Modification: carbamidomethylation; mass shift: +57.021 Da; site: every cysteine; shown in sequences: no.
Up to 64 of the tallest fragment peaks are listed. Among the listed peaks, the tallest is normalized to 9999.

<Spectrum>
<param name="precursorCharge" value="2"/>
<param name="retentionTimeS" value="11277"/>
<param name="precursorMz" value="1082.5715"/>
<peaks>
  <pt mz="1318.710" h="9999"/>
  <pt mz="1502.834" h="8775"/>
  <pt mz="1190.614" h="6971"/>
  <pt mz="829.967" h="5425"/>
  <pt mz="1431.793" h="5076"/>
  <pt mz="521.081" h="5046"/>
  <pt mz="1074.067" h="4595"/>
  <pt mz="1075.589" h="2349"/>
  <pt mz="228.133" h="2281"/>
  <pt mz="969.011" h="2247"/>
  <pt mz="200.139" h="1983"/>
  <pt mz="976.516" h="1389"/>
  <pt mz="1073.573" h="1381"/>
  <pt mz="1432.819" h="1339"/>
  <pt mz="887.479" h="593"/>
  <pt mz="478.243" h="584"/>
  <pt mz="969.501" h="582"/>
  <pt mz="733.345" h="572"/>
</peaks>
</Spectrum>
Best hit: NLYDGVAIKDVNTALVMTAR, probability 50%; or NLYDGVALKDVNTALVMTAR, probability 50%
Mass alone cannot separate the I and L versions.
Neutral mass: 2163.128 Da
Fragment ions under the best match: 200.14 a2 | 228.13 b2 | 478.24 y4 | 733.35 b7 | 829.97 y16 2+ | 887.48 y17 2+ | 969.01 y18 2+ | 976.52 y9 | 1073.57 precursor-H2O 2+ | 1074.07 precursor-NH3 2+ | 1075.59 y10 | 1190.61 y11 | 1318.71 y12 | 1431.79 y13 | 1502.83 y14

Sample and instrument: Sample from Pseudomonas putida KT2440. The proteins were cleaved with trypsin. Spectra from LTQ Orbitrap XL.